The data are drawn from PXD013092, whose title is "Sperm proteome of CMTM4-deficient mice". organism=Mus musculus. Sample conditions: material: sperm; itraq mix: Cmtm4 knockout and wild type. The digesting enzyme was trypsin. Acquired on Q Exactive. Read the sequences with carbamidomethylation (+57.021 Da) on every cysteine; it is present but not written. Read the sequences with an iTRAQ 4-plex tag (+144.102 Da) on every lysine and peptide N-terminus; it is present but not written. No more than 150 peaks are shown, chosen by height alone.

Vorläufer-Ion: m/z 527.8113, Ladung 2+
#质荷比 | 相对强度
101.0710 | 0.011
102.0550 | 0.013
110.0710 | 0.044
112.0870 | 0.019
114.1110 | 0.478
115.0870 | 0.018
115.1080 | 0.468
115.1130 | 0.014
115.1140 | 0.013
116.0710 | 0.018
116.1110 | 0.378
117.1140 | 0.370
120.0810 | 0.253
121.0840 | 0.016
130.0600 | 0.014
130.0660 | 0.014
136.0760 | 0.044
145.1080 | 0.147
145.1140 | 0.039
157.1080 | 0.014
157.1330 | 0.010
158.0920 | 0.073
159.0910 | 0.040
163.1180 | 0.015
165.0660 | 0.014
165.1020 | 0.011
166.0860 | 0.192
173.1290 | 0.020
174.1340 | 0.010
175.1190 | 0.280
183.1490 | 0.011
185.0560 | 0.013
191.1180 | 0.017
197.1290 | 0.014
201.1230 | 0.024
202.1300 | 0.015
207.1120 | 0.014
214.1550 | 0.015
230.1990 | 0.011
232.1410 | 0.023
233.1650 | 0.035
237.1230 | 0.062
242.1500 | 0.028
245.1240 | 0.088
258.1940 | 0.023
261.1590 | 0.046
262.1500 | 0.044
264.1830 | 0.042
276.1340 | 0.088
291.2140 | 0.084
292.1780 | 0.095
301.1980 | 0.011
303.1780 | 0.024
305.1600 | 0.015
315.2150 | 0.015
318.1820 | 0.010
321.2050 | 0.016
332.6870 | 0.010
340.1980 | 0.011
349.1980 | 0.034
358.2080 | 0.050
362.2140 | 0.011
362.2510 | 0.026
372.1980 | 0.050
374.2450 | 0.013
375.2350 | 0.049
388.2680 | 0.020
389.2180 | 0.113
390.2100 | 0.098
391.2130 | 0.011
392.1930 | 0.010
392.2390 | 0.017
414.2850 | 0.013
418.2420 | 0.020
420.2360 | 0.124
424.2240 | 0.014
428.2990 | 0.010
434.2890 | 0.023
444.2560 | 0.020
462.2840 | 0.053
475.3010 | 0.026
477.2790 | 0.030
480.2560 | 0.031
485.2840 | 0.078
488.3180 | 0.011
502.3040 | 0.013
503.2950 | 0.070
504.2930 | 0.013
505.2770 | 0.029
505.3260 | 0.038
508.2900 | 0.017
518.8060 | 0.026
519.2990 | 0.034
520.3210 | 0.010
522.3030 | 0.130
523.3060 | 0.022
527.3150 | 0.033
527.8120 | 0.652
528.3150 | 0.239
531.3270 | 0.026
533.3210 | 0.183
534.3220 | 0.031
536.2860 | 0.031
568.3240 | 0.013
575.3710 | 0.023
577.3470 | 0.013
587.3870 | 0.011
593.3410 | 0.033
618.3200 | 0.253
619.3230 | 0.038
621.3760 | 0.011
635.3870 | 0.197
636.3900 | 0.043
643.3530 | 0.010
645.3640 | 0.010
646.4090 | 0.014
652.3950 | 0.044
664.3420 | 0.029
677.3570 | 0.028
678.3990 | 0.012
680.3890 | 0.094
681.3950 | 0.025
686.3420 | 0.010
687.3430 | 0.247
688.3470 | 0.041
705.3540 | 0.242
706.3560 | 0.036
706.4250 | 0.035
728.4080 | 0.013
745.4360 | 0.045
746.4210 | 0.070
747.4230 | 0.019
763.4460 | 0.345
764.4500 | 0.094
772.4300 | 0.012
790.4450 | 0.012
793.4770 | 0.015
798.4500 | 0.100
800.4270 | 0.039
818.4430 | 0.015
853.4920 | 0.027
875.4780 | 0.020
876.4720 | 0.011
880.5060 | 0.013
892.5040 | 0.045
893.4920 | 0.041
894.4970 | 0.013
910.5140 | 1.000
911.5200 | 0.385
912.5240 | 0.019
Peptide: FQLFLSR, probability 50% or FQLFISR, probability 50%
Leucine and isoleucine cannot be told apart here.
Neutral mass: 1053.608 Da
Fragment ions (first sequence): 101.07 [imm Q] | 112.09 [imm R-NH3] | 114.11 [reporter ion] | 115.11 [reporter ion] | 115.11 [reporter ion] | 115.11 [reporter ion] | 116.11 [reporter ion] | 117.11 [reporter ion] | 120.08 [imm F] | 121.08 [imm F isotope] | 145.11 [cleaved tag] | 157.11 [y1-H2O] | 158.09 [y1-NH3] | 175.12 [y1] | 245.12 [y2-NH3] | 262.15 [y2] | 264.18 [a1] | 292.18 [b1] | 358.21 [y3-NH3] | 374.25 [internal LFL] | 375.24 [y3] | 389.22 [internal QLF] | 392.24 [a2] | 420.24 [b2] | 502.30 [internal QLFL] | 504.29 [y4-H2O] | 505.28 [y4-NH3] | 505.33 [a3] | 518.81 [prec-H2O^2] | 519.30 [prec-NH3^2] | 522.30 [y4] | 523.31 [y4 isotope] | 527.81 [prec^2] | 528.32 [prec^2 isotope] | 533.32 [b3] | 534.32 [b3 isotope] | 635.39 [y5] | 636.39 [y5 isotope] | 652.40 [a4] | 680.39 [b4] | 681.40 [b4 isotope] | 745.44 [y6-H2O] | 746.42 [y6-NH3] | 747.42 [y6-NH3 isotope] | 763.45 [y6] | 764.45 [y6 isotope] | 793.48 [b5] | 880.51 [b6]